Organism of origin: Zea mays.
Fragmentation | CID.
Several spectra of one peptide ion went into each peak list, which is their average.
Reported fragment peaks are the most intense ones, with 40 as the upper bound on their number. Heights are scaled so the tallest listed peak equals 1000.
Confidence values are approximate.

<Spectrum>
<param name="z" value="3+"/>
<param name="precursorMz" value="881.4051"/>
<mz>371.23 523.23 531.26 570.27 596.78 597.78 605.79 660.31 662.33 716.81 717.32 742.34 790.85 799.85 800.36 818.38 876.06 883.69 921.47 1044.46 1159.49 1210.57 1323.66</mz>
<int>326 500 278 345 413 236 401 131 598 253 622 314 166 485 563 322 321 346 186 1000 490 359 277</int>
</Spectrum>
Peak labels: y9 (1044.46); y6 (717.32); b13^2+ (662.33); y7-H2O (800.36); y10 (1159.49); b15^2+ (799.85); b12-H2O^2+ (596.78); b12^2+ (605.79); b12 (1210.57); b11^2+ (570.27); y3 (371.23); y7 (818.38); b14^2+ (742.34); y4 (531.26); b13 (1323.66); y12^2+ (716.81); b9 (921.47); b15-H2O^2+ (790.85); y5 (660.31)
Best candidate: AAEQLHTAVMSALC[+57.0215]DPETGEC[+57.0215]PVR [probable]
Mods: carbamidomethylation on C14 and carbamidomethylation on C21
Molecular formula: C108H176N32O39S3
Matched intensity: 84%
Bond coverage: 11 of 23
Residues whose order the peaks leave open: A1-V9, M10-S11, P16-E17, P22-R24